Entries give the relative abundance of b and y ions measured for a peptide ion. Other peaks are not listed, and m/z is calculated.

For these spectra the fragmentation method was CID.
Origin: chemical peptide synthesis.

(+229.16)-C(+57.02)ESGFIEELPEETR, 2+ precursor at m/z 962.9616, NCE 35
{276.167, 8} [y2]
{390.201, 14} [b1]
{405.209, 10} [y3]
{519.243, 27} [b2]
{534.252, 2} [y4]
{606.275, 15} [b3]
{631.305, 57} [y5]
{663.297, 17} [b4]
{744.389, 74} [y6]
{810.365, 44} [b5]
{873.431, 43} [y7]
{923.449, 39} [b6]
{1002.474, 25} [y8]
{1052.492, 51} [b7]
{1115.558, 23} [y9]
{1181.535, 100} [b8]
{1262.626, 12} [y10]
{1294.619, 85} [b9]
{1319.648, 21} [y11]
{1391.671, 1} [b10]
{1406.680, 44} [y12]
{1520.714, 11} [b11]
{1535.722, 21} [y13]
{1649.757, 26} [b12]
{1750.804, 10} [b13]

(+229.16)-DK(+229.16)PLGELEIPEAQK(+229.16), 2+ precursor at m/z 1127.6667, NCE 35
{345.197, 3} [b1]
{376.276, 9} [y1]
{504.334, 3} [y2]
{575.371, 9} [y3]
{670.895, 2} [b8²⁺]
{702.455, 14} [b2]
{704.414, 2} [y4]
{727.437, 3} [b9²⁺]
{799.508, 1} [b3]
{801.467, 37} [y5]
{876.003, 1} [b12²⁺]
{912.592, 4} [b4]
{914.551, 10} [y6]
{955.572, 100} [y13²⁺]
{969.613, 2} [b5]
{1043.593, 4} [y7]
{1098.656, 7} [b6]
{1156.677, 5} [y8]
{1211.740, 3} [b7]
{1340.783, 16} [b8]
{1342.742, 7} [y10]
{1453.867, 19} [b9]
{1455.826, 5} [y11]
{1552.878, 7} [y12]
{1679.962, 4} [b11]
{1750.999, 1} [b12]
{1879.058, 1} [b13]
{1910.136, 2} [y13]

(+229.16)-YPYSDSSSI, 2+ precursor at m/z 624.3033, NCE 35
{219.134, 33} [y2]
{306.166, 7} [y3]
{393.198, 60} [y4]
{490.286, 20} [b2]
{508.225, 13} [y5]
{595.257, 67} [y6]
{653.350, 40} [b3]
{740.382, 27} [b4]
{758.320, 13} [y7]
{855.373, 67} [y8]
{942.441, 40} [b6]
{1029.473, 100} [b7]
{1116.505, 27} [b8]

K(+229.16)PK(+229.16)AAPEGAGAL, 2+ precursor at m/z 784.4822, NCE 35
{388.219, 2} [y5]
{455.318, 20} [b2]
{526.355, 5} [b6²⁺]
{590.876, 65} [b7²⁺]
{605.853, 2} [y11²⁺]
{614.314, 28} [y7]
{619.387, 25} [b8²⁺]
{654.906, 71} [b9²⁺]
{683.416, 40} [b10²⁺]
{685.352, 9} [y8]
{718.935, 100} [b11²⁺]
{756.389, 8} [y9]
{812.576, 6} [b3]
{883.613, 11} [b4]
{954.650, 43} [b5]
{1113.646, 16} [y10]
{1180.745, 3} [b7]
{1210.699, 4} [y11]
{1237.767, 1} [b8]

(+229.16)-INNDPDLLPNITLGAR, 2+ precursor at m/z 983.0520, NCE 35
{343.254, 4} [b1]
{457.297, 4} [b2]
{517.309, 2} [y5]
{571.340, 5} [b3]
{630.393, 2} [y6]
{686.367, 95} [b4]
{841.489, 25} [y8]
{898.447, 27} [b6]
{954.573, 6} [y9]
{1011.531, 8} [b7]
{1067.657, 41} [y10]
{1124.615, 20} [b8]
{1182.684, 1} [y11]
{1279.737, 100} [y12]
{1394.764, 2} [y13]
{1448.795, 2} [b11]
{1508.807, 2} [y14]
{1622.850, 5} [y15]
{1790.985, 1} [b15]

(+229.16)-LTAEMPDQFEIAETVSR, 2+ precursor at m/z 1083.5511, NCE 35
{343.254, 12} [b1]
{361.219, 1} [y3]
{444.302, 17} [b2]
{462.267, 11} [y4]
{515.339, 19} [b3]
{591.310, 3} [y5]
{644.382, 84} [b4]
{662.347, 8} [y6]
{775.431, 82} [y7]
{872.475, 2} [b6]
{904.473, 10} [y8]
{912.428, 2} [y16²⁺]
{987.502, 51} [b7]
{1051.542, 15} [y9]
{1115.560, 7} [b8]
{1179.600, 47} [y10]
{1262.629, 5} [b9]
{1294.627, 5} [y11]
{1391.680, 100} [y12]
{1504.755, 10} [b11]
{1522.721, 28} [y13]
{1575.793, 3} [b12]
{1651.763, 13} [y14]
{1704.835, 9} [b13]
{1722.800, 9} [y15]
{1805.883, 4} [b14]
{1823.848, 14} [y16]
{1904.951, 1} [b15]
{1991.983, 2} [b16]

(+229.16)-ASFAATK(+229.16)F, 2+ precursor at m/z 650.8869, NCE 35
{301.207, 20} [b1]
{388.239, 19} [b2]
{457.271, 1} [y6²⁺]
{523.344, 16} [y2]
{535.308, 24} [b3]
{568.347, 100} [b7²⁺]
{606.345, 33} [b4]
{624.392, 25} [y3]
{677.382, 17} [b5]
{695.429, 28} [y4]
{766.466, 30} [y5]
{778.430, 10} [b6]
{913.534, 23} [y6]
{1000.567, 45} [y7]

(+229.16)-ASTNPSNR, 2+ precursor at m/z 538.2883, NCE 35
{175.119, 14} [y1]
{237.127, 2} [y4²⁺]
{289.162, 2} [y2]
{301.207, 17} [b1]
{376.194, 13} [y3]
{388.239, 10} [b2]
{473.247, 30} [y4]
{489.287, 30} [b3]
{587.290, 9} [y5]
{603.330, 100} [b4]
{688.337, 12} [y6]
{700.383, 4} [b5]
{775.369, 36} [y7]
{787.415, 24} [b6]
{901.458, 35} [b7]